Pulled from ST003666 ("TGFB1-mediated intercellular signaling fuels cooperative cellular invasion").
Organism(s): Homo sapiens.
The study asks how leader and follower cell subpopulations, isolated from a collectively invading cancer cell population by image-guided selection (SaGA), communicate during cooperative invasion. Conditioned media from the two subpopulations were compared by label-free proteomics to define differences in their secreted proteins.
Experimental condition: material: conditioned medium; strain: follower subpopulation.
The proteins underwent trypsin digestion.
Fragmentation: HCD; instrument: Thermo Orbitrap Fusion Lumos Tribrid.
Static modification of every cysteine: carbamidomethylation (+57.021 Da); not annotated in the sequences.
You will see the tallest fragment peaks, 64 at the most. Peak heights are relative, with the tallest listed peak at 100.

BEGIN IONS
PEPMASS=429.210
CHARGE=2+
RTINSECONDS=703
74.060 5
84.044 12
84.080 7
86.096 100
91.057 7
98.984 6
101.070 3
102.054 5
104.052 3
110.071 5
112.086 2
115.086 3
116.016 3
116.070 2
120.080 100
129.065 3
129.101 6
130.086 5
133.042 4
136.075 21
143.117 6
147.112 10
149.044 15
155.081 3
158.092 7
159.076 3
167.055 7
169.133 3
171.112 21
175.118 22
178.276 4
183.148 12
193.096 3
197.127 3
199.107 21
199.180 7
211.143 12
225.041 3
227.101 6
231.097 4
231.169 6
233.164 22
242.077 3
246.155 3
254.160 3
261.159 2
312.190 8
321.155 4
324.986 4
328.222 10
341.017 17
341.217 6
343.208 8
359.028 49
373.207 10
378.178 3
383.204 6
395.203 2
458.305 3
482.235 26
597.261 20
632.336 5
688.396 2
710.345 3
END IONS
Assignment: FLDSGYR
Assignment confidence: almost certain
Close rivals: none close
Modified residues: none | Formula: C39H56N10O12 | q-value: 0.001 | Cleavage: one end was not made by the enzyme
Marked peaks:
ion	m/z
immonium L/I	86.10
immonium R-NH3	112.09
immonium F	120.08
immonium Y	136.08
y1-NH3	158.09
y1	175.12
a2	233.16
b2	261.16
y2-NH3	321.16
y3-NH3	378.18
y3	395.20
y4	482.24
y5	597.26
y6	710.35